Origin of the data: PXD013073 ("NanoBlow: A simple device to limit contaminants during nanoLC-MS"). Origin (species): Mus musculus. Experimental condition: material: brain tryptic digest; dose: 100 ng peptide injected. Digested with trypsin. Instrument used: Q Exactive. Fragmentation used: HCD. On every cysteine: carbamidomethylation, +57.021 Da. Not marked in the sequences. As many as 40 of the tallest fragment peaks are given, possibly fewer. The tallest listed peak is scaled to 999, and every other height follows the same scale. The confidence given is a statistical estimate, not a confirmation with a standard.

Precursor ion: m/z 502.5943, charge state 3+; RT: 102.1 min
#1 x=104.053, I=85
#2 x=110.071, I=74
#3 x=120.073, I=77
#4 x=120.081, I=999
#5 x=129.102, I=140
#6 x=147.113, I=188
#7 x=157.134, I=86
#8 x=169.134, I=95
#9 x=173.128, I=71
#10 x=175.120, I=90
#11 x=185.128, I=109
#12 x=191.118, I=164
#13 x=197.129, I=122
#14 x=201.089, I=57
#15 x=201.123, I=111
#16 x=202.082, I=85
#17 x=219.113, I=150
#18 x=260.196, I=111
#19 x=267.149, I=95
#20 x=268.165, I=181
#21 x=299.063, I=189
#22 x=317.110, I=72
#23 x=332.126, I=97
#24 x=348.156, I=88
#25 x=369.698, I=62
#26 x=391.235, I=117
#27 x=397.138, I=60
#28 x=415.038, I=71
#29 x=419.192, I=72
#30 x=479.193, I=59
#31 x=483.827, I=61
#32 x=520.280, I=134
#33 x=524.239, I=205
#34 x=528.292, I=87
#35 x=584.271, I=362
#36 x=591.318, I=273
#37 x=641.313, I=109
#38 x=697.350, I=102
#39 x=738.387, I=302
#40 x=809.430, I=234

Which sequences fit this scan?
SNDPVALAFAEMLK
Match probability: 99%
Next best: nothing close

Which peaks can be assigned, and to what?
{"147.11": "y1", "260.20": "y2", "391.24": "y3", "520.28": "y4", "591.32": "y5", "738.39": "y6", "369.70": "y6^2", "809.43": "y7", "202.08": "b2", "317.11": "b3", "584.27": "b6", "697.35": "b7", "129.10": "y1-18", "397.14": "b4-17", "157.13": "int. AL-28", "169.13": "int. PV-28", "185.13": "int. AL", "191.12": "int. AF-28", "197.13": "int. PV", "201.09": "int. AE", "219.11": "int. AF", "268.17": "int. PVA", "332.13": "int. AEM", "348.16": "int. FAE", "419.19": "int. AFAE", "479.19": "int. FAEM", "104.05": "Imm-M", "120.08": "Imm-F"}

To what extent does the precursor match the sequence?
Referenced to the computed m/z of 502.5938, the error is +1.0 ppm.

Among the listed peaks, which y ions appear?
y1, y2, y3, y4, y5, y6 and y7.

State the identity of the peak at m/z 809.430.
The ion y7 accounts for m/z 809.430: the last 7 residues (AFAEMLK), charge 1+.